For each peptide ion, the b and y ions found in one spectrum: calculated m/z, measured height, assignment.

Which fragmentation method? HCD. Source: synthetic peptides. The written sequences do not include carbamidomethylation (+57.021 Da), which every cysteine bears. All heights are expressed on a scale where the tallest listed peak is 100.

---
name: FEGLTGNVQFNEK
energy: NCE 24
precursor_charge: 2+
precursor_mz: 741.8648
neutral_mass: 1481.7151
Mz: [147.113, 276.155, 277.118, 334.140, 390.198, 447.224, 468.233, 518.757, 537.267, 548.271, 575.299, 603.809, 605.293, 665.325, 668.331, 719.336, 764.394, 818.404, 878.437, 935.458, 946.463, 1036.506, 1093.531, 1149.590, 1206.611, 1335.654, 1336.617]
i: [5, 5, 53, 56, 15, 17, 1, 10, 26, 10, 3, 12, 2, 29, 6, 3, 15, 6, 12, 63, 4, 100, 2, 8, 53, 2, 3]
ion: ["y1", "y2", "b2", "b3", "y3", "b4", "y8²⁺", "y9²⁺", "y4", "b5", "y10²⁺", "y11²⁺", "b6", "y5", "y12²⁺", "b7", "y6", "b8", "y7", "y8", "b9", "y9", "b10", "y10", "y11", "y12", "b12"]

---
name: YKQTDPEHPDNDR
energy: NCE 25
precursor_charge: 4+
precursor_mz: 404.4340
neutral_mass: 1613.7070
Mz: [175.119, 261.140, 290.146, 292.166, 308.638, 318.653, 327.146, 333.823, 365.488, 377.167, 404.189, 420.224, 441.689, 484.555, 490.215, 500.230, 519.216, 521.272, 547.729, 598.252, 616.269, 636.299, 662.282, 663.291, 753.327, 862.394, 882.370]
i: [6, 1, 1, 5, 23, 21, 21, 1, 1, 30, 16, 4, 4, 17, 100, 1, 6, 5, 6, 3, 42, 4, 1, 1, 7, 2, 2]
ion: ["y1", "b4²⁺", "y2", "b2", "y5²⁺", "b5²⁺", "y8³⁺", "b8³⁺", "y9³⁺", "y6²⁺", "y3", "b3", "y7²⁺", "y12³⁺", "y8²⁺", "b8²⁺", "y4", "b4", "y9²⁺", "y10²⁺", "y5", "b5", "y11²⁺", "b11²⁺", "y6", "b7", "y7"]

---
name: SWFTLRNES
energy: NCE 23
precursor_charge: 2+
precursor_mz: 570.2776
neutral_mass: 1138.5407
Mz: [106.050, 235.092, 274.119, 349.135, 421.187, 433.722, 453.235, 505.237, 517.756, 522.235, 526.762, 618.321, 635.319, 719.368, 791.420, 866.437, 905.463, 1034.505, 1052.516]
i: [1, 1, 88, 2, 9, 6, 1, 11, 8, 4, 3, 14, 1, 41, 5, 100, 3, 1, 1]
ion: ["y1", "y2", "b2", "y3", "b3", "y7²⁺", "b7²⁺", "y4", "b8²⁺", "b4", "y8²⁺", "y5", "b5", "y6", "b6", "y7", "b7", "b8", "y8"]

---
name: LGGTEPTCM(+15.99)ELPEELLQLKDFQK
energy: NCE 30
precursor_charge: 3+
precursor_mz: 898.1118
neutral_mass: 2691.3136
Mz: [147.113, 171.113, 228.134, 275.171, 329.182, 422.240, 458.225, 510.298, 537.267, 665.362, 744.409, 778.446, 800.951, 906.504, 1019.588, 1078.534, 1118.055, 1205.518, 1487.810]
i: [39, 39, 34, 25, 35, 58, 53, 13, 100, 51, 66, 42, 24, 36, 41, 18, 61, 29, 68]
ion: ["y1", "b2", "b3", "y2", "b4", "y3", "b5", "y8²⁺", "y4", "y5", "y12²⁺", "y6", "y13²⁺", "y7", "y8", "b19²⁺", "y18²⁺", "b11", "y12"]

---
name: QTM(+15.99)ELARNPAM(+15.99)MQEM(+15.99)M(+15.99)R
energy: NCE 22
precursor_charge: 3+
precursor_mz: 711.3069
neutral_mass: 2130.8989
Mz: [230.114, 429.169, 469.190, 502.687, 564.777, 586.732, 598.232, 638.295, 690.313, 721.804, 726.291, 757.323, 767.844, 813.865, 857.331, 878.386, 951.904, 1004.367, 1128.547]
i: [13, 9, 8, 22, 23, 44, 26, 8, 82, 56, 36, 100, 11, 34, 42, 34, 57, 64, 8]
ion: ["b2", "y6²⁺", "y3", "y7²⁺", "b10²⁺", "y9²⁺", "y4", "b11²⁺", "b6", "y11²⁺", "y5", "y12²⁺", "b13²⁺", "y13²⁺", "y6", "y14²⁺", "y15²⁺", "y7", "b10"]

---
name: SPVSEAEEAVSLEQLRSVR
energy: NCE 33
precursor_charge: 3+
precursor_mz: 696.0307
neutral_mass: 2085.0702
Mz: [175.119, 185.092, 284.160, 371.193, 500.235, 544.315, 571.272, 593.849, 629.367, 693.889, 758.410, 793.928, 858.450, 901.966, 951.500]
i: [17, 19, 12, 6, 2, 2, 1, 2, 12, 12, 20, 37, 19, 100, 36]
ion: ["y1", "b2", "b3", "b4", "b5", "y9²⁺", "b6", "y10²⁺", "y11²⁺", "y12²⁺", "y13²⁺", "y14²⁺", "y15²⁺", "y16²⁺", "y17²⁺"]